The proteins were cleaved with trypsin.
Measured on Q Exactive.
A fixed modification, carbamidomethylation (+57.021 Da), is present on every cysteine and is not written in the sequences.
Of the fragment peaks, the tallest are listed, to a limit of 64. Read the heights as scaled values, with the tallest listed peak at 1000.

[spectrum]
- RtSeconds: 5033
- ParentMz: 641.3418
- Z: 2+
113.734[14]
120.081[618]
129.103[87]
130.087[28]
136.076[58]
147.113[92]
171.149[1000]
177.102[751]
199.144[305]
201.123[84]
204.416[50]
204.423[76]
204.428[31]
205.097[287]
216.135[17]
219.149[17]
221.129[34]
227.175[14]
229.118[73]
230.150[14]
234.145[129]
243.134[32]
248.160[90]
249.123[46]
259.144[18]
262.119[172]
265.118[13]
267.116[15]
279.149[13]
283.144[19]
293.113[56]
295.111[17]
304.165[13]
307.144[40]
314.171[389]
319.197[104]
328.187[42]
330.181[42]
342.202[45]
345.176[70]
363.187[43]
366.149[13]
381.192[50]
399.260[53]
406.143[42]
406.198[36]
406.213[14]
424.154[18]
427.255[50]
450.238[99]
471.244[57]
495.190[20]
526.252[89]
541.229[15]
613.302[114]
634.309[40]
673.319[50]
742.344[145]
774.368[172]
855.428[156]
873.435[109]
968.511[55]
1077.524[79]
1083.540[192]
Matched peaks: 147.113 is y1; 248.160 is y2; 319.197 is y3; 450.238 is y4; 613.302 is y5; 742.344 is y6; 855.428 is y7; 968.511 is y8; 1083.540 is y9; 199.144 is b2; 314.171 is b3; 427.255 is b4; 129.103 is y1-H2O; 130.087 is y1-NH3; 230.150 is y2-H2O; 171.149 is a2; 399.260 is a4; 201.123 is DL-CO internal; 227.175 is LI internal; 229.118 is DL internal; 243.134 is IE internal; 265.118 is EY-CO internal; 267.116 is YM-CO internal; 293.113 is EY internal; 295.111 is YM internal; 328.187 is VDL internal; 342.202 is DLI internal; 366.149 is YMA internal; 406.143 is EYM-H2O internal; 406.198 is IEY internal; 424.154 is EYM internal; 471.244 is DLIE internal; 495.190 is EYMA internal; 136.076 is imm. Y
Call: VVDLIEYMATK, 99%
PTMs: none; Chemical formula: C58H96N12O18S; Mass error: +0.3 ppm; Bond coverage: 9 of 10; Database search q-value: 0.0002; Precursor neutral mass: 1280.669 Da; Order not shown by the fragments: none